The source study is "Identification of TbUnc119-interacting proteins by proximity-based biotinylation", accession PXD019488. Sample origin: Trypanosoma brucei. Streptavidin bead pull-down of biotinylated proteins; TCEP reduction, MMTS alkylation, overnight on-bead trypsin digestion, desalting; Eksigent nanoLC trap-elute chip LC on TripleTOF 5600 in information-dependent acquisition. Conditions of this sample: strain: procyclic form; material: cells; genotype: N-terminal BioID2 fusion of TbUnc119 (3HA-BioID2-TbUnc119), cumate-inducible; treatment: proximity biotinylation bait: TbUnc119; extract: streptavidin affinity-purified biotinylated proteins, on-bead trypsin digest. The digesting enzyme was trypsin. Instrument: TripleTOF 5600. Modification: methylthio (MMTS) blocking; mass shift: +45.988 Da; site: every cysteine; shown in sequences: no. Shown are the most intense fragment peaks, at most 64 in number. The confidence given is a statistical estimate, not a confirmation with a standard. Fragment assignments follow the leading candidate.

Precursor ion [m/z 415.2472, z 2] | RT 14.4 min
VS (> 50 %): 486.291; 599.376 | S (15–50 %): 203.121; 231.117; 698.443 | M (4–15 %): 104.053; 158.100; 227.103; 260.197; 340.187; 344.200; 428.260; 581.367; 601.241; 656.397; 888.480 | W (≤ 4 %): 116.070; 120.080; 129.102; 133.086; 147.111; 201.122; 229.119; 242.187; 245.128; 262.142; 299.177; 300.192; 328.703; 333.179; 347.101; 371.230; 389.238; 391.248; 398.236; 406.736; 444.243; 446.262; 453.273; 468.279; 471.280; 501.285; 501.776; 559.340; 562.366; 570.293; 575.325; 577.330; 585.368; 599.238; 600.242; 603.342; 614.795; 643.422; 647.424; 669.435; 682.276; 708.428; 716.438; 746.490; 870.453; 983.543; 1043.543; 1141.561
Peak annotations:
m/z 104.053: imm M
m/z 129.102: y1-H2O
m/z 147.111: y1
m/z 203.121: a2
m/z 227.103: internal PE
m/z 231.117: b2
m/z 242.187: y2-H2O
m/z 260.197: y2
m/z 300.192: y5^2
m/z 340.187: internal IPE
m/z 344.200: b3
m/z 371.230: y3-H2O
m/z 389.238: y3
m/z 406.736: precursor-NH3^2
m/z 453.273: internal IPEL
m/z 468.279: y4-H2O
m/z 486.291: y4
m/z 570.293: b5
m/z 581.367: y5-H2O
m/z 599.376: y5
m/z 698.443: y6
ID: MVIPELK 0.99
Calculated monoisotopic mass: 828.4779 Da
Mass error: +2.3 ppm
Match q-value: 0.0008
Observed mass: 828.480 Da